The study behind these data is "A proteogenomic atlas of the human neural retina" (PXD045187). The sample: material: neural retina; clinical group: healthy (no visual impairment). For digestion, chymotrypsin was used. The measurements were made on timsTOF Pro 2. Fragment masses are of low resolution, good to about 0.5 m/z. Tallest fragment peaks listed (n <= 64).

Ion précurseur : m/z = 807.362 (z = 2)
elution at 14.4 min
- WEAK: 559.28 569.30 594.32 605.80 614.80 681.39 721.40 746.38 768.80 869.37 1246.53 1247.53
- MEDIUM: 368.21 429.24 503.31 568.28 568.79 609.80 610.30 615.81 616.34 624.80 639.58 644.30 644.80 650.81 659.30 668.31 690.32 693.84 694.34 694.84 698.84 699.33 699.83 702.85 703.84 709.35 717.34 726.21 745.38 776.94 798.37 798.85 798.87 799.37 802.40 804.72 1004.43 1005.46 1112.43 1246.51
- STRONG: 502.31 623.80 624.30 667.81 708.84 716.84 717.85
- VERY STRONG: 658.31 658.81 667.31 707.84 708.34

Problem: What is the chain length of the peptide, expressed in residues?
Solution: Residue count: 15.

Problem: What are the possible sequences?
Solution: RM(ox)VVNEGSDGGQSVY
Confidence: very strong, 99%

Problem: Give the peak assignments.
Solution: [(368.21, "y3"), (610.30, "y6"), (869.37, "y9"), (1112.43, "y11"), (502.31, "b4"), (616.34, "b5"), (745.38, "b6"), (802.40, "b7"), (1004.43, "b9"), (1246.51, "b12"), (623.80, "b12++"), (667.31, "b13++"), (716.84, "b14++"), (717.34, "a6"), (798.37, "parent-H2O++"), (503.31, "b4 M+1"), (746.38, "b6 M+1")]

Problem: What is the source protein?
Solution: Adenosine 5'-monophosphoramidase HINT1 (HINT1, P49773), residues 95 to 109.